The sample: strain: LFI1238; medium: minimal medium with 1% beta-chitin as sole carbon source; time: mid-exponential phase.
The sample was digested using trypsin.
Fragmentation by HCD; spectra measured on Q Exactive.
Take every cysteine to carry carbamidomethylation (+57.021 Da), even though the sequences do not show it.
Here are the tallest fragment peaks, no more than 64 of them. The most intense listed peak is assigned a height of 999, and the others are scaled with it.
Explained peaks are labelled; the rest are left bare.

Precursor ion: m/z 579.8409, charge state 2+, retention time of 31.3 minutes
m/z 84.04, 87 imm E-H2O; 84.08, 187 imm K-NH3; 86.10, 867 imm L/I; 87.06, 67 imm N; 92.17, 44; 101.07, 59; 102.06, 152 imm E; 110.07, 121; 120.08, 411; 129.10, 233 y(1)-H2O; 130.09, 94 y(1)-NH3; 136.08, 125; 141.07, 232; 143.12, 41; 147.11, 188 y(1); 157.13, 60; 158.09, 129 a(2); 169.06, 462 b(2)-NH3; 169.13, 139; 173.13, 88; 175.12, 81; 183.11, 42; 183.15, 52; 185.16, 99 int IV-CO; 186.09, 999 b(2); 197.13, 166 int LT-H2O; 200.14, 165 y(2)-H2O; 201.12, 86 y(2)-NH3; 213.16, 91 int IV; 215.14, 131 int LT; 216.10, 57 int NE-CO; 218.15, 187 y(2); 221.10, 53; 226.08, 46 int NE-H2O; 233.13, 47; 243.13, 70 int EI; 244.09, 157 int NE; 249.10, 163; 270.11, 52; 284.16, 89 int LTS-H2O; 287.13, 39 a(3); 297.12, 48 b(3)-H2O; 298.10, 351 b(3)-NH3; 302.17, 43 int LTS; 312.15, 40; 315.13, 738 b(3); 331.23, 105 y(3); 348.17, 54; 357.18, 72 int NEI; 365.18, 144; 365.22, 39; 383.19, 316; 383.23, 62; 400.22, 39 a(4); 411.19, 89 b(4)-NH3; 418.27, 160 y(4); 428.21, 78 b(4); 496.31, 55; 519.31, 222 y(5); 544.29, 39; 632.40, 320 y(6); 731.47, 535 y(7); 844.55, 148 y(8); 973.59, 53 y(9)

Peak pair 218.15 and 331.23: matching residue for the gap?
The gap amounts to 113.08; the matching residue is leucine or isoleucine (L/I) at residue mass 113.08.

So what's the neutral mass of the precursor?
That works out to 1157.667 Da: (m/z − 1.00728) × 2.

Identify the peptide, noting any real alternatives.
ANEIVLTSLAK
Conf.: 99%